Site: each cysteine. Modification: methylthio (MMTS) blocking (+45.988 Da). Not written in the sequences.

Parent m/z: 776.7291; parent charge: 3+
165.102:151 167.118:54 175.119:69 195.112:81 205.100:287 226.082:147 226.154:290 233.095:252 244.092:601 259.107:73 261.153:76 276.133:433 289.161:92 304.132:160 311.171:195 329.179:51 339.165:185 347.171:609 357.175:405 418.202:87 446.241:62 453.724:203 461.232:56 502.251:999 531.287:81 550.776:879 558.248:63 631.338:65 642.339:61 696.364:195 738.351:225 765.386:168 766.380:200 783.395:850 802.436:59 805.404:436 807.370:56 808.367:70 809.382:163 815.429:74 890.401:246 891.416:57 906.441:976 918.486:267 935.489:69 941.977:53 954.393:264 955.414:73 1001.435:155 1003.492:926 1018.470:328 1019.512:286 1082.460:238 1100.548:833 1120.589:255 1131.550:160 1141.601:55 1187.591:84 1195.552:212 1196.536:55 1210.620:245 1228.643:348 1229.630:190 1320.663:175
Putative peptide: FQAVPKPTSNASPPPASSGFNAR
Confidence in the match: probable, 90%
Modifications: none
Calculated monoisotopic mass: 2327.1658 Da
Precursor error: -0.2 ppm
Intensity explained: 49%
Cleavages seen: 10 of 22
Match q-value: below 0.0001
From protein: Protein BUR2 (BUR2, Q05949)
Position in protein: 13-35
Neutral mass: 2327.165 Da
Order not fixed by the main ion series: F1-Q2, P5-A11, S17-A22
Ions assigned:
m/z 167.118: internal PP-CO
m/z 175.119: y(1)
m/z 195.112: internal PP
m/z 226.154: internal PK
m/z 259.107: b(2)-NH3
m/z 276.133: b(2)
m/z 347.171: b(3)
m/z 446.241: b(4)
m/z 453.724: y(9)²⁺
m/z 502.251: y(10)²⁺
m/z 550.776: y(11)²⁺
m/z 558.248: internal PTSNAS
m/z 738.351: y(7)
m/z 809.382: y(8)
m/z 906.441: y(9)
m/z 941.977: y(19)²⁺
m/z 1003.492: y(10)
m/z 1100.548: y(11)
m/z 1141.601: b(11)
m/z 1187.591: y(12)
m/z 1210.620: b(12)-H2O
m/z 1228.643: b(12)
Probably co-isolated: TMAETTISSGLAENK, charge 2, m/z 776.88; its peaks: b(2) 233.095, b(3) 304.132, y(4) 461.232, y(6) 631.338, y(8) 805.404, y(9) 918.486, y(11) 1120.589, y(13) 1320.663

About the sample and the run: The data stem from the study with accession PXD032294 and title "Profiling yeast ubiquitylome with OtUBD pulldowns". This sample is of Saccharomyces cerevisiae origin. Conditions of this sample: material: whole cell lysate, affinity pulldown eluate; medium: YPD; time: mid-exponential phase. Peptides were produced with trypsin as the protease. The instrument in this experiment was Q Exactive.